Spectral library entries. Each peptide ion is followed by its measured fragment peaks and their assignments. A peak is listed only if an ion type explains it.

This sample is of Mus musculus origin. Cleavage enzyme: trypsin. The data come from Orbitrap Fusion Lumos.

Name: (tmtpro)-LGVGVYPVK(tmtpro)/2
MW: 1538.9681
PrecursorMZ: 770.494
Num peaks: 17
136.076 21 imm Y
305.215 48 tag ion
390.309 26 a1
418.300 48 b1
451.323 62 y1
475.321 31 b2
546.394 19 a3
550.390 5 y2
574.392 29 b3
631.412 46 b4
647.443 100 y3
702.488 19 a5
730.483 51 b5
810.507 40 y4
893.542 42 b6
966.602 17 y6
1122.694 8 y8
Chance of being right: 99%

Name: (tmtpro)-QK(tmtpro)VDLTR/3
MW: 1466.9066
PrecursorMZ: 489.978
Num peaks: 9
112.088 8 imm R-NH3
158.093 18 y1-NH3
175.120 100 y1
259.142 8 y2-NH3
276.168 8 y2
305.214 21 tag ion
389.253 89 y3
540.341 41 b4++
603.349 8 y5
Chance of being right: 95%

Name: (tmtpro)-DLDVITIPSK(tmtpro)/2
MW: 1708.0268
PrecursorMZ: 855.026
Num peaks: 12
305.218 12 tag ion
420.243 25 b1
451.323 19 y1
538.348 7 y2
635.406 100 y3
648.357 70 b3
747.423 50 b4
748.489 8 y4
860.512 39 b5
943.541 40 b6-H2O
961.559 30 b6
1056.634 14 b7-H2O
Chance of being right: 99%

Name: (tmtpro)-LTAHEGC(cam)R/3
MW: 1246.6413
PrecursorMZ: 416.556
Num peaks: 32
102.055 2 imm E
110.072 100 imm H
112.088 4 imm R-NH3
158.094 5 y1-NH3
175.120 13 y1
209.105 3 int. AH
218.060 2 int. GC(cam)
239.115 3 int. HE-CO
249.101 3 int. HE-H2O
267.111 5 int. HE
305.216 11 tag ion
310.150 1 int. TAH
318.124 3 y2-NH3
329.093 3 int. EGC(cam)-H2O
329.641 10 y5++
347.104 2 int. EGC(cam)
375.150 2 y3-NH3
390.306 5 a1
392.172 21 y3
418.301 18 b1
501.340 8 b2-H2O
503.206 5 y4-H2O
504.194 3 y4-NH3
519.348 20 b2
521.215 27 y4
562.389 4 a3
572.373 4 b3-H2O
590.387 14 b3
641.248 1 y5-NH3
658.278 12 y5
729.313 7 y6
830.357 10 y7
Chance of being right: 99%